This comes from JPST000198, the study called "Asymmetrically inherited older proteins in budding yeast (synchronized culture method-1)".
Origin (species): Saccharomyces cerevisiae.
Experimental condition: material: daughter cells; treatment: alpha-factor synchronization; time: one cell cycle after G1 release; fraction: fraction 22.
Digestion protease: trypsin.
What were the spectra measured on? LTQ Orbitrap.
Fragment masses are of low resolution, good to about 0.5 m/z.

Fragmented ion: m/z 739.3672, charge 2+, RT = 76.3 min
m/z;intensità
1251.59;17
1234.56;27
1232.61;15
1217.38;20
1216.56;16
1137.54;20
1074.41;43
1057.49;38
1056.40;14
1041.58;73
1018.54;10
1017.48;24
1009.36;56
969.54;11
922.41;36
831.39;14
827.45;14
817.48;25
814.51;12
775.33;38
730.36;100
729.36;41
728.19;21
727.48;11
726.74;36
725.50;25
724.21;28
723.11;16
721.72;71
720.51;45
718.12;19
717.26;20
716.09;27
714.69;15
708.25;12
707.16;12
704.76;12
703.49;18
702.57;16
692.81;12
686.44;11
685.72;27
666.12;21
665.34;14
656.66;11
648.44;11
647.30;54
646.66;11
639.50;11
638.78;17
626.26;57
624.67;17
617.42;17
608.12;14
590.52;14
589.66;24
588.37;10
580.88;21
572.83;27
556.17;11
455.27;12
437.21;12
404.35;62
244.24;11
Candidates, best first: {"LLNQSFQGWC(cam)PK": 0.99}
Molecular formula: C67H100N18O18S | Calculated monoisotopic mass: 1476.7184 Da | Bonds covered: 8 of 11 | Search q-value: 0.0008 | Protein match: ATP-dependent RNA helicase DBP6 (DBP6, P53734) | Species: Saccharomyces cerevisiae | Observed mass: 1476.720 Da
Annotated peaks: p-H2O²⁺ = 730.36, y3 = 404.35, y10²⁺ = 626.26, y8 = 1009.36, y5 = 647.30, b9 = 1074.41, b9-NH3 = 1057.49, y6 = 775.33, y7 = 922.41, b10 = 1234.56, y9 = 1137.54, b6 = 703.49, y10 = 1251.59, b10-H2O = 1216.56, b7 = 831.39, y2 = 244.24, b5 = 556.17, y5 M+1 = 648.44